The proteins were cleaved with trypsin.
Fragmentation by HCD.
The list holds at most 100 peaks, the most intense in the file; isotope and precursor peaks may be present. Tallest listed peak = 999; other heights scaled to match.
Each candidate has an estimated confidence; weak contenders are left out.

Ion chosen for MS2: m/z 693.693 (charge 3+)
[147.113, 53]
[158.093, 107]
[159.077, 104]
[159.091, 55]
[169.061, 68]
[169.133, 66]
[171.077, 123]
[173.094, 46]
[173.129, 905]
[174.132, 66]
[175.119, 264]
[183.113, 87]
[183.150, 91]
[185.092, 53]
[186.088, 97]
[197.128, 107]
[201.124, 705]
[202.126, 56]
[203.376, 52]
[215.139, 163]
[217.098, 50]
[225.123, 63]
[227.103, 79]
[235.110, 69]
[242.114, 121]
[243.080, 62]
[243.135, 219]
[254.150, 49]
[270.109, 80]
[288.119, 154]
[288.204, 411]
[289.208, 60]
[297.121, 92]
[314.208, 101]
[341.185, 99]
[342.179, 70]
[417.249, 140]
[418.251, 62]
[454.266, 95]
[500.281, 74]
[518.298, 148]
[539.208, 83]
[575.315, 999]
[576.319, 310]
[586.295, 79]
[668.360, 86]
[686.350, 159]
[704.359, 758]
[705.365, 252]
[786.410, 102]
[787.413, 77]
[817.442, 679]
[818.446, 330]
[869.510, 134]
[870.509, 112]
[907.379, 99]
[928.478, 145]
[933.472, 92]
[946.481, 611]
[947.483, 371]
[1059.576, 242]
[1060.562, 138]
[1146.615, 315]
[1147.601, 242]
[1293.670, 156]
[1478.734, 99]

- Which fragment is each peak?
  175.119 y1 +R
288.204 y2 +L
417.249 y3 +E
518.298 y4 +T
575.315 y5 +G
704.359 y6 +E
817.442 y7 +L
946.481 y8 +E
1059.576 y9 +L
1146.615 y10 +S
1293.670 y11 +F
1478.734 y13 +GQ
201.124 b2 +TV
314.208 b3 +I
786.410 b8
933.472 b9 +F
158.093 y1-NH3
500.281 y4-H2O
686.350 y6-H2O
928.478 y8-H2O
183.113 b2-H2O
454.266 b5-H2O
173.129 a2
159.077 internal-SA
186.088 internal-GQ
215.139 internal-LE-CO
217.098 internal-FS-H2O
225.123 internal-LE-H2O
235.110 internal-FS
243.135 internal-LE
270.109 internal-SAE-H2O
288.119 internal-SAE
174.132 a2 13C
202.126 b2 13C
289.208 y2 13C
418.251 y3 13C
576.319 y5 13C
705.365 y6 13C
787.413 b8 13C
818.446 y7 13C
947.483 y8 13C

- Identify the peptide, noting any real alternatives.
  TVISAEGQFSLELEGTELR (confident)

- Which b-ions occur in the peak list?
  b2, b3, b8 and b9.

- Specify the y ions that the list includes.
  y1, y2, y3, y4, y5, y6, y7, y8, y9, y10, y11 and y13.